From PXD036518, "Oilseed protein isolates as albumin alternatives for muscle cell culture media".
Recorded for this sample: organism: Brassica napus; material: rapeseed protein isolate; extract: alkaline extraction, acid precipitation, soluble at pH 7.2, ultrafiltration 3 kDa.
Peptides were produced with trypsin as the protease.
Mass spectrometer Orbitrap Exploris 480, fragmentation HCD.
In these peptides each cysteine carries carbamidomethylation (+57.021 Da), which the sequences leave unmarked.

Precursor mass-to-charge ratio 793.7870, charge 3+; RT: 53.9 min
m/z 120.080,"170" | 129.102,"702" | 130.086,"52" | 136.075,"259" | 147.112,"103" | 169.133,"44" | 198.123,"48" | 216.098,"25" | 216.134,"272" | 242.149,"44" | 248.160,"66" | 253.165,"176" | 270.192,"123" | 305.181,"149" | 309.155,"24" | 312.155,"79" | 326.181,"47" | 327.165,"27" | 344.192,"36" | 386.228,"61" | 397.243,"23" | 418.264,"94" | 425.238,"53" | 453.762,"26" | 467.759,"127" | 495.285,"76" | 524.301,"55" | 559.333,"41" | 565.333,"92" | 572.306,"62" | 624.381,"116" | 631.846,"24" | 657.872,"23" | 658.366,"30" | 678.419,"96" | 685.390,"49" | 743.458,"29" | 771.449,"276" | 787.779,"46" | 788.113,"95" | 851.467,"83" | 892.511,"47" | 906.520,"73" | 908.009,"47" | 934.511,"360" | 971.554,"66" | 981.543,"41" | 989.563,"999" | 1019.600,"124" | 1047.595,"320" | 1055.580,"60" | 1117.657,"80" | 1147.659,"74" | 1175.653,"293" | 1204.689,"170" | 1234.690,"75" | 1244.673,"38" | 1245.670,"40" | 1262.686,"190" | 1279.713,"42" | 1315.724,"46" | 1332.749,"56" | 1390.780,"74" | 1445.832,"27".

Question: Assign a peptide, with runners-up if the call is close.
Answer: LRPGTVFYLQSKPVDIFLGTK [99%]

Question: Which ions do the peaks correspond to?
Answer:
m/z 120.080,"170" F immonium | 129.102,"702" y1-H2O | 130.086,"52" y1-NH3 | 136.075,"259" Y immonium | 147.112,"103" y1 | 169.133,"44" ? | 198.123,"48" int. SK-H2O | 216.098,"25" int. QS | 216.134,"272" int. SK | 242.149,"44" int. LQ | 248.160,"66" y2 | 253.165,"176" b2-NH3 | 270.192,"123" b2 | 305.181,"149" y3 | 309.155,"24" ? | 312.155,"79" int. PVD | 326.181,"47" int. QSK-H2O | 327.165,"27" ? | 344.192,"36" int. QSK | 386.228,"61" b7++ | 397.243,"23" ? | 418.264,"94" y4 | 425.238,"53" int. PVDI | 453.762,"26" ? | 467.759,"127" b8++ | 495.285,"76" y9++ | 524.301,"55" b9++ | 559.333,"41" y10++ | 565.333,"92" y5 | 572.306,"62" int. PVDIF | 624.381,"116" b6 | 631.846,"24" b11++ | 657.872,"23" y12-H2O++ | 658.366,"30" y12-NH3++ | 678.419,"96" y6 | 685.390,"49" int. PVDIFL | 743.458,"29" a7 | 771.449,"276" b7 | 787.779,"46" p-H2O+++ | 788.113,"95" p-NH3+++ | 851.467,"83" b15++ | 892.511,"47" y8 | 906.520,"73" a8 | 908.009,"47" b16++ | 934.511,"360" b8 | 971.554,"66" y9-H2O | 981.543,"41" b17++ | 989.563,"999" y9 | 1019.600,"124" a9 | 1047.595,"320" b9 | 1055.580,"60" y19++ | 1117.657,"80" y10 | 1147.659,"74" a10 | 1175.653,"293" b10 | 1204.689,"170" y11 | 1234.690,"75" a11 | 1244.673,"38" b11-H2O | 1245.670,"40" b11-NH3 | 1262.686,"190" b11 | 1279.713,"42" ? | 1315.724,"46" y12-NH3 | 1332.749,"56" y12 | 1390.780,"74" b12 | 1445.832,"27" y13.

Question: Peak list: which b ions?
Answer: b2, b6, b7, b8, b9, b10, b11, b12, b15, b16 and b17.

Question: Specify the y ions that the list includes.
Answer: y1, y2, y3, y4, y5, y6, y8, y9, y10, y11, y12, y13 and y19.

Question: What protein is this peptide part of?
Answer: Cupin type-1 domain-containing protein (HID58_056480, A0ABQ8APP6, Brassica napus), residues 143 to 163 (not unique: other genes encoding it, 5).